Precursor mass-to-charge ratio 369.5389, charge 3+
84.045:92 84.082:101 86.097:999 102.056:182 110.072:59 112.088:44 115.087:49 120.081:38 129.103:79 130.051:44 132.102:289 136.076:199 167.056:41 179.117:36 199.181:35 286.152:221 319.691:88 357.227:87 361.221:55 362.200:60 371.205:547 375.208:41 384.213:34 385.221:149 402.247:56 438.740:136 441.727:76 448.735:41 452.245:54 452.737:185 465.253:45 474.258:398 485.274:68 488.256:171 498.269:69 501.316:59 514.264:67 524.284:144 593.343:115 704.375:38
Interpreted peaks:
y1 +L	132.102
y5	593.343
b2 +RE	286.152
b3 +V	385.221
b4 +E	514.264
b6(2+) +AR	371.205
b7(2+) +Y	452.737
b8(2+) +A	488.256
y6-H2O	704.375
b6-H2O(2+)	362.200
a3	357.227
imm. E-H2O	84.045
imm. L/I	86.097
imm. E	102.056
imm. R-NH3	112.088
imm. Y	136.076
Candidate sequences:
1) REVEARYAL, probability 0.99
PTMs: none
Calculated monoisotopic mass: 1105.5880 Da
Precursor error: +6.2 ppm
Source protein: Keratin, type I cytoskeletal 18 (KRT18, P05783)
Protein positions: 325-333
Organism: Homo sapiens
Neutral mass: 1105.595 Da

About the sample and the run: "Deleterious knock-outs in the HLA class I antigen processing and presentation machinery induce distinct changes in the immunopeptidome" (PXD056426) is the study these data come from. Taxon: Homo sapiens. Conditions of this sample: strain: HAP1; material: cultured cells; extract: HLA class I immunopeptides (W6/32 immunoprecipitation). The peptides under study were measured in the absence of a protease digestion step. Fragment spectra were generated by HCD and measured on Q Exactive HF.